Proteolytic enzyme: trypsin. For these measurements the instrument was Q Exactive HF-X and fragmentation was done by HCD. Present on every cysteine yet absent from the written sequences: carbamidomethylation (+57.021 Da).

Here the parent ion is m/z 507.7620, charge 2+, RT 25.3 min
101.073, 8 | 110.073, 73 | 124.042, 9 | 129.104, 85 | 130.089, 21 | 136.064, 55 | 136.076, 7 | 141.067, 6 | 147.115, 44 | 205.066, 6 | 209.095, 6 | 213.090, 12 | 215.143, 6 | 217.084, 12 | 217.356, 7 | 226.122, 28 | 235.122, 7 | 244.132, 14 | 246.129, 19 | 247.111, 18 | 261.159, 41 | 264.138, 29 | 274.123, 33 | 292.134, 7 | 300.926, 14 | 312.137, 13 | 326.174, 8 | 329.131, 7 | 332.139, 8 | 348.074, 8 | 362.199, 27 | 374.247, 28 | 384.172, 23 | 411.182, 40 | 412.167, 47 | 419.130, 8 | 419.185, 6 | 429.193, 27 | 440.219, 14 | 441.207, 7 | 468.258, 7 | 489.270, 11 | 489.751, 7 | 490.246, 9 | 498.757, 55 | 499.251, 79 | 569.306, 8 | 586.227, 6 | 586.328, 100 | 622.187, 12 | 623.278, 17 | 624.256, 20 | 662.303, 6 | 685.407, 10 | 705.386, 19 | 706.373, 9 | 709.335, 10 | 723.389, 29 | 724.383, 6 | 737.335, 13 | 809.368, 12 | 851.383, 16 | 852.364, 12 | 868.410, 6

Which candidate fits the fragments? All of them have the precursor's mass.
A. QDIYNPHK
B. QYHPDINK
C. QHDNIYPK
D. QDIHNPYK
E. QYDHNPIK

Pick B, QYHPDINK.

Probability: 0.99
Fragment annotation:
101.073: a1
110.073: imm. H
129.104: y1-H2O
130.089: y1-NH3
136.076: imm. Y
147.115: y1
213.090: internal-PD
235.122: internal-HP
244.132: y2-NH3
261.159: y2
264.138: a2
274.123: b2-H2O
292.134: b2
312.137: b5-H2O++
326.174: internal-PDI
362.199: y6++
374.247: y3
411.182: b3-H2O
412.167: b3-NH3
429.193: b3
440.219: internal-PDIN
489.270: y4
498.757: parent-H2O++
499.251: parent-NH3++
569.306: y5-NH3
586.328: y5
624.256: b5-NH3
705.386: y6-H2O
723.389: y6
737.335: b6-NH3
851.383: b7-NH3
868.410: b7